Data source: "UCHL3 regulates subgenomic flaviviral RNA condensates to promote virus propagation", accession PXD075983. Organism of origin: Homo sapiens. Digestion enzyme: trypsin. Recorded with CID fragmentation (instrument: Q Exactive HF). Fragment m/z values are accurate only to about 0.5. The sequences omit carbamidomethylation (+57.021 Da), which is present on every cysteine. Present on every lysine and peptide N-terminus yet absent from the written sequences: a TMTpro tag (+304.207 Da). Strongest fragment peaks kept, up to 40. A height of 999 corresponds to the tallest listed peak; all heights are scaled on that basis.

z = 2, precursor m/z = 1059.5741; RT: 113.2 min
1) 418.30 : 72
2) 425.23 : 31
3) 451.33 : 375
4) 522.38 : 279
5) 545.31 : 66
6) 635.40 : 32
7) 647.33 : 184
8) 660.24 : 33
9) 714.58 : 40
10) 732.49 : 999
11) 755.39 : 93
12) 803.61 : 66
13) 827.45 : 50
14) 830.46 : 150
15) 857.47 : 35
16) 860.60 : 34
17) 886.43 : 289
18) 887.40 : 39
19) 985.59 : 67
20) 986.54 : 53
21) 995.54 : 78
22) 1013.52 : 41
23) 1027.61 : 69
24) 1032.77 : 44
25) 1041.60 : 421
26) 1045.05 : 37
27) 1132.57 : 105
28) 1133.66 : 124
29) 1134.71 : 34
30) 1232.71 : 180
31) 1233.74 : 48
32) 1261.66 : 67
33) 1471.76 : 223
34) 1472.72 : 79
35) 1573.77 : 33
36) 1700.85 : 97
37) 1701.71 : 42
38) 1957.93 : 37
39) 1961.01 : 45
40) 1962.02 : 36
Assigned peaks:
| m/z | ion |
|---|---|
| 545.31 | y4 |
| 660.24 | y5 |
| 886.43 | y7 |
| 985.59 | y8 |
| 1132.57 | y9 |
| 1261.66 | y10 |
| 1471.76 | y12 |
| 1700.85 | y14 |
| 418.30 | b1 |
| 647.33 | b3 |
| 857.47 | b5 |
| 986.54 | b6 |
| 1133.66 | b7 |
| 1232.71 | b8 |
| 1573.77 | b11 |
| 887.40 | y7 isotope |
| 1134.71 | b7 isotope |
| 1233.74 | b8 isotope |
| 1472.72 | y12 isotope |
| 1701.71 | y14 isotope |
Possible identities:
* LTQPIEFVPEDEIQR [99%]
Mods: only the fixed ones; Molecular formula: C89[13C]7H153N21[15N]2O30; Theoretical neutral mass: 2117.1329 Da; Mass error: +0.3 ppm; Explained intensity: 39%; Cleavages seen: 8 of 14; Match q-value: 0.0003; Source protein: RNA-binding protein 41 (RBM41, Q96IZ5); Organism: Homo sapiens; Order not shown by the fragments: T2-Q3, P4-I5, P9-E10, E12-R15